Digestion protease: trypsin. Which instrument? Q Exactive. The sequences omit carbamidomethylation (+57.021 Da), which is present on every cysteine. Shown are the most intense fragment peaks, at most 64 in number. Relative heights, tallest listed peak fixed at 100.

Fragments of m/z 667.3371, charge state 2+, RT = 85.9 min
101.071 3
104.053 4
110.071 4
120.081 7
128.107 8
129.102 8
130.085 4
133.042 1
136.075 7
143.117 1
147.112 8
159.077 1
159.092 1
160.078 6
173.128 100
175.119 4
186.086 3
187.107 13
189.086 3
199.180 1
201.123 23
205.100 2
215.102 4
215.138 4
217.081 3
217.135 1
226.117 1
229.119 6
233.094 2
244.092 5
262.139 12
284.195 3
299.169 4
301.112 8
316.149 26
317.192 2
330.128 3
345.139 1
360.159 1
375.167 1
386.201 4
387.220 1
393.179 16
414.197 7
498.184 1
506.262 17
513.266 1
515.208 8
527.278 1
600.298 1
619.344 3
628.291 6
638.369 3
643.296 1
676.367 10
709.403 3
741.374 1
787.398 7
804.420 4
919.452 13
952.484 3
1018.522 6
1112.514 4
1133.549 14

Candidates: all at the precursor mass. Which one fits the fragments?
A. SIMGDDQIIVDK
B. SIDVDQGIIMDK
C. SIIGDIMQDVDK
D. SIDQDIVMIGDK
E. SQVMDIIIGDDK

B. Matches (b and y ions) = 4 for A, 12 for B, 4 for C, 6 for D and 4 for E.

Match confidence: 0.99
Assignments:
- 101.071: immonium Q
- 104.053: immonium M
- 129.102: y(1)-18
- 130.085: y(1)-17
- 147.112: y(1)
- 173.128: a(2)
- 186.086: internal QG
- 187.107: internal DV-28
- 201.123: b(2)
- 215.102: internal DV
- 229.119: internal ID
- 244.092: internal DQ
- 262.139: y(2)
- 284.195: internal GII
- 299.169: internal QGI
- 301.112: internal DQG
- 316.149: b(3)
- 330.128: internal DVD
- 360.159: internal IMD
- 375.167: y(3)-18
- 393.179: y(3)
- 414.197: internal DQGI
- 506.262: y(4)
- 619.344: y(5)
- 676.367: y(6)
- 787.398: y(7)-17
- 804.420: y(7)
- 919.452: y(8)
- 1018.522: y(9)
- 1133.549: y(10)